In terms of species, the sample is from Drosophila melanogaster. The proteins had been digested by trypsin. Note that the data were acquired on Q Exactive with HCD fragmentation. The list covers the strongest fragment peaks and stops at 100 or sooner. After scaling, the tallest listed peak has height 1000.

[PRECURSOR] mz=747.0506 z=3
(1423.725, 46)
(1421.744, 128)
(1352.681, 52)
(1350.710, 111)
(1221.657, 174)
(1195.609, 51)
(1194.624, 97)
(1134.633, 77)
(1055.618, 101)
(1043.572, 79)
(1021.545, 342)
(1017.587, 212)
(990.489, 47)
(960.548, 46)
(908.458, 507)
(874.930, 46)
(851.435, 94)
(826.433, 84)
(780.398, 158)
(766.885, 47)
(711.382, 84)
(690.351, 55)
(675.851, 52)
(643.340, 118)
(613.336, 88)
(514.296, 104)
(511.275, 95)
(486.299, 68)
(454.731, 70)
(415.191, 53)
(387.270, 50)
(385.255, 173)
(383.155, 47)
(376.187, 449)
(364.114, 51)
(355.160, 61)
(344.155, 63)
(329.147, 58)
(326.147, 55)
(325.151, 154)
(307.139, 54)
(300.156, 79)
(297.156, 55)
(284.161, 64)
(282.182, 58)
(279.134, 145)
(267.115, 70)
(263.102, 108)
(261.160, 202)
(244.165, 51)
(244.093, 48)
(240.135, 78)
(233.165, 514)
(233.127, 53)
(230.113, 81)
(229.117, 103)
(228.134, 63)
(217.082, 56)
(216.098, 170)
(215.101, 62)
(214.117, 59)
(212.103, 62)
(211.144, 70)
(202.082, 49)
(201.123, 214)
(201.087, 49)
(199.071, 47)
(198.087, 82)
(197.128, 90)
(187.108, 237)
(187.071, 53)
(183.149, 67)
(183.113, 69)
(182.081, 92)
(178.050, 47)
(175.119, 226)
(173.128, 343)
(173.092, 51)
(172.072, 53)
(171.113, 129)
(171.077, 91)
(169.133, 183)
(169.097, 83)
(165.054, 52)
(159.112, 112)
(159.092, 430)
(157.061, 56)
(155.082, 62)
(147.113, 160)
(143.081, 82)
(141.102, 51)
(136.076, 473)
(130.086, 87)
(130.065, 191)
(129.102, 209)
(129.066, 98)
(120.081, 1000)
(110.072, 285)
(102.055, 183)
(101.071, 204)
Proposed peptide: LFDVNTQAESIIGAHEEPIR - near certain, 99%
Modified residues: none; Calculated monoisotopic mass: 2238.1281 Da; Intensity explained: 45%; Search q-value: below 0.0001; Neutral mass: 2238.130 Da
Assignments: 175.119: y1 | 385.255: y3 | 514.296: y4 | 643.340: y5 | 780.398: y6 | 851.435: y7 | 908.458: y8 | 454.731: y8^2+ | 1021.545: y9 | 511.275: y9^2+ | 1134.633: y10 | 1221.657: y11 | 1350.710: y12 | 675.851: y12^2+ | 1421.744: y13 | 711.382: y13^2+ | 261.160: b2 | 376.187: b3 | 690.351: b6 | 766.885: y14-17^2+ | 233.165: a2 | 326.147: NTQ-18 internal | 329.147: DVN internal | 344.155: NTQ internal | 415.191: NTQA internal | 101.071: Q immonium | 102.055: E immonium | 110.072: H immonium | 120.081: F immonium